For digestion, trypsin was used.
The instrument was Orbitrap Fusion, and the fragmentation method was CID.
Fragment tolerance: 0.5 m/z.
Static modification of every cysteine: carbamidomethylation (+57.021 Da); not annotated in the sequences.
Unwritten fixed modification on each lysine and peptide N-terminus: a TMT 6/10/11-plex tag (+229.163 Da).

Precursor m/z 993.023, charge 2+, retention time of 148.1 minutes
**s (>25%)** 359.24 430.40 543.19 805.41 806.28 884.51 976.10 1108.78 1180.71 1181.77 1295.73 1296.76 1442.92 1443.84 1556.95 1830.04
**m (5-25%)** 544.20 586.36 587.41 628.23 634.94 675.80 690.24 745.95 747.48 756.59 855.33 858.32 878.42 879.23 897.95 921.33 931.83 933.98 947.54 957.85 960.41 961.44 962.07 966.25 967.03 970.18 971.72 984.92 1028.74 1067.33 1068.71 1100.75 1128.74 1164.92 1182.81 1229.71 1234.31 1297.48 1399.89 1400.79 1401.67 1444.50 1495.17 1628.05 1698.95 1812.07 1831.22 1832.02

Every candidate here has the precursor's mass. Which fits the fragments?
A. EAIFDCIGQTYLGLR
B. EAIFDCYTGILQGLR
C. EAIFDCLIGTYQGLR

Final answer: B, EAIFDCYTGILQGLR. Matched ions (b and y): 8 for A, 13 for B and 8 for C.

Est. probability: 99%
Explained peaks:
ion	m/z
b1	359.24
b2	430.40
b3	543.19
b3+i	544.20
y5	586.36
b4	690.24
y7	756.59
b5	805.41
b5+i	806.28
b6-H2O	947.54
parent-NH3(2+)	984.92
b7	1128.74
y10	1180.71
b8	1229.71
y11	1295.73
y11+i	1296.76
b10	1399.89
b10+i	1400.79
y12	1442.92